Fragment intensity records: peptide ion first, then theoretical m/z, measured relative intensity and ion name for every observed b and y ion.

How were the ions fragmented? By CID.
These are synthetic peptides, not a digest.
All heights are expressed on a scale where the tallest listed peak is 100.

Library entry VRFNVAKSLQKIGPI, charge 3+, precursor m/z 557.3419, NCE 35
229.155,44 [y2]
256.177,3 [b2]
286.176,11 [y3]
308.682,2 [b5^2]
328.211,2 [y6^2]
344.200,3 [b6^2]
384.753,4 [y7^2]
399.260,8 [y4]
403.245,1 [b3]
408.248,9 [b7^2]
428.269,9 [y8^2]
451.764,34 [b8^2]
492.316,55 [y9^2]
508.306,21 [b9^2]
517.288,15 [b4]
527.355,29 [y5]
572.335,5 [b10^2]
616.357,32 [b5]
634.390,2 [y12^2]
636.383,20 [b11^2]
655.414,38 [y6]
687.394,100 [b6]
692.925,42 [b12^2]
707.924,8 [y13^2]
721.436,35 [b13^2]
768.498,28 [y7]
769.962,18 [b14^2]
815.489,35 [b7]
855.530,52 [y8]
902.521,1 [b8]
983.625,12 [y9]
1015.605,3 [b9]

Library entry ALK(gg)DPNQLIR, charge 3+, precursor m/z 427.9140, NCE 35
175.119,7 [y1]
185.128,19 [b2]
201.147,1 [y3^2]
265.176,3 [y4^2]
271.650,1 [b4^2]
288.203,18 [y2]
320.177,1 [b5^2]
322.198,1 [y5^2]
370.724,58 [y6^2]
377.198,14 [b6^2]
401.287,35 [y3]
441.227,15 [b7^2]
497.769,11 [b8^2]
529.346,20 [y4]
542.293,30 [b4]
549.307,100 [y8^2]
554.311,3 [b9^2]
605.849,3 [y9^2]
639.346,2 [b5]
643.389,9 [y5]
740.441,2 [y6]
753.389,2 [b6]

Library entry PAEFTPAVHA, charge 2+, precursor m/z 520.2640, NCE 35
169.097,18 [b2]
227.114,18 [y2]
247.640,5 [y5^2]
298.140,28 [b3]
326.182,5 [y3]
371.698,2 [y7^2]
397.219,5 [y4]
436.219,3 [y8^2]
445.208,21 [b4]
471.738,6 [y9^2]
475.740,100 [b9^2]
494.272,53 [y5]
546.256,17 [b5]
595.320,30 [y6]
714.346,3 [b7]
742.388,36 [y7]
813.414,13 [b8]
871.431,44 [y8]
942.468,12 [y9]

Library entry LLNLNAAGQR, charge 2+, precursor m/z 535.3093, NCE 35
175.119,6 [y1]
227.175,20 [b2]
303.178,4 [y2]
341.218,27 [b3]
360.199,41 [y3]
365.204,1 [y7^2]
422.225,89 [y8^2]
431.236,46 [y4]
454.302,18 [b4]
478.767,16 [y9^2]
502.273,32 [y5]
568.345,10 [b5]
616.316,80 [y6]
639.382,13 [b6]
710.420,13 [b7]
729.400,30 [y7]
767.441,1 [b8]
843.443,100 [y8]
895.500,7 [b9]
956.527,2 [y9]

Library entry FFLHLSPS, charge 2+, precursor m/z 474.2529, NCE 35
203.103,69 [y2]
290.135,9 [y3]
295.144,12 [b2]
373.205,1 [b6^2]
403.219,3 [y4]
408.228,4 [b3]
421.732,33 [b7^2]
540.278,3 [y5]
545.287,7 [b4]
653.362,26 [y6]
658.371,13 [b5]
745.403,100 [b6]
800.430,2 [y7]

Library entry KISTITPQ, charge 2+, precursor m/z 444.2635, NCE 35
147.076,6 [y1]
242.186,4 [b2]
244.129,94 [y2]
329.218,5 [b3]
345.177,92 [y3]
371.229,2 [b7^2]
430.266,4 [b4]
458.261,2 [y4]
543.350,100 [b5]
559.309,4 [y5]
644.398,100 [b6]
646.341,8 [y6]
741.451,4 [b7]